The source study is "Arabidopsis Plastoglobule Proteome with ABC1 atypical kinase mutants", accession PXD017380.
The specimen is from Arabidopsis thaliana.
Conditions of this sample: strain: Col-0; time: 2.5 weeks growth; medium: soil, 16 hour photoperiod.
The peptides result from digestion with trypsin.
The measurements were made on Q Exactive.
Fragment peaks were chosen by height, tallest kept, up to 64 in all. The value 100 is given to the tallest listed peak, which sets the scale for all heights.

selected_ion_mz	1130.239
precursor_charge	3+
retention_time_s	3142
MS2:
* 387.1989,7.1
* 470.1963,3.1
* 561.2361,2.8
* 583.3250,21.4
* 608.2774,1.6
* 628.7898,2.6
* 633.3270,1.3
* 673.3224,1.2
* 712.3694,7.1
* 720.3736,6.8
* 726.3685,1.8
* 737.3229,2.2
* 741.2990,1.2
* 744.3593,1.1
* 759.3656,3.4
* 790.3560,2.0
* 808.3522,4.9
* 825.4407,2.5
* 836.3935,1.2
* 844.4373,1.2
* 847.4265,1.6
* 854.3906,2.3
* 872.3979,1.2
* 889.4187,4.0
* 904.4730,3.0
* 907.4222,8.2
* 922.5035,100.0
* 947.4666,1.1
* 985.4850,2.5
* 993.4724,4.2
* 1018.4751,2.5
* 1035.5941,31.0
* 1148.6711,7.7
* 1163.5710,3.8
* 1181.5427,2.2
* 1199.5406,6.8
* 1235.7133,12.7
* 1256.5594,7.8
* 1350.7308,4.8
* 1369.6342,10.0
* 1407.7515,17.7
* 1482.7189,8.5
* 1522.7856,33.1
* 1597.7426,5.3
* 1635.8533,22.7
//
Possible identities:
1. YM[Oxidation]SPIEAVEYGLIDGVIDGDSIIPLEPVPDR	0.99
Mods: oxidation on M2 | Elemental formula: C152H238N34O51S | Calculated monoisotopic mass: 3387.6796 Da | Backbone bonds with an ion: 21 of 30 | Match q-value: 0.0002 | Observed mass: 3387.695 Da | Order not shown by the fragments: Y1-I5, E9-Y10, G15-V16, P27-V28, P29-R31
Fragment annotation: 922.5035 y(8), 1522.7856 y(14), 1035.5941 y(9), 1635.8533 y(15), 583.3250 y(5), 1407.7515 y(13), 1235.7133 y(11), 1369.6342 b(12), 1482.7189 b(13), 907.4222 b(8), 1256.5594 b(11), 1148.6711 y(10), 387.1989 y(3), 712.3694 y(6), 1199.5406 b(10), 1597.7426 b(14), 808.3522 b(7), 1350.7308 y(12), 889.4187 b(8)-H2O, 904.4730 y(8)-H2O, 1018.4751 b(9)-H2O, 825.4407 y(7), 737.3229 b(6), 790.3560 b(7)-H2O, 608.2774 b(5), 673.3224 b(6)-CH4SO, 744.3593 b(7)-CH4SO